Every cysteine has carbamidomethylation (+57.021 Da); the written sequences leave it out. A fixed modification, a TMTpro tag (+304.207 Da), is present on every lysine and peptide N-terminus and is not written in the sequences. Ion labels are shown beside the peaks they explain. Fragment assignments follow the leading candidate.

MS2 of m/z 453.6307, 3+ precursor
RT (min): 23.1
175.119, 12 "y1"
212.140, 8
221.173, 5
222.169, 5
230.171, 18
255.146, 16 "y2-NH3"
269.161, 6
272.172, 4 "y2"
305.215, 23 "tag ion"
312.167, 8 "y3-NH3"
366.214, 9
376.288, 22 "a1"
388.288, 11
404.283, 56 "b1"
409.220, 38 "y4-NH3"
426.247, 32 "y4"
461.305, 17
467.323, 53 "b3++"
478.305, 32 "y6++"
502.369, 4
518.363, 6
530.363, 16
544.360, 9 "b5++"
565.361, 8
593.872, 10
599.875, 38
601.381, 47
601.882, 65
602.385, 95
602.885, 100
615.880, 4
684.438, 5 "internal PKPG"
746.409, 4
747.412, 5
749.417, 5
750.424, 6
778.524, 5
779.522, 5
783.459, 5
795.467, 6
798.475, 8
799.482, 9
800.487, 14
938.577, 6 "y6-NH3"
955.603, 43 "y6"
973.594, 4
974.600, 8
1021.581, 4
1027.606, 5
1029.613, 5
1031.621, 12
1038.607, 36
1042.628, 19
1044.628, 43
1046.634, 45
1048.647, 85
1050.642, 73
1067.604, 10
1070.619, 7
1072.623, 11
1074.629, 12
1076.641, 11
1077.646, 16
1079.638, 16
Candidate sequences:
#1 VPKPGPR: very likely
Mods: only the fixed ones
Calculated monoisotopic mass: 1357.8691 Da
Mass error: +0.9 ppm
Explained intensity: 27%
Backbone bonds with an ion: 4 of 6
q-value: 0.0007

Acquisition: Species of origin: Mus musculus. The sample: material: heart. Proteolysis was carried out with trypsin. Instrument: Orbitrap Fusion Lumos (fragmentation by HCD).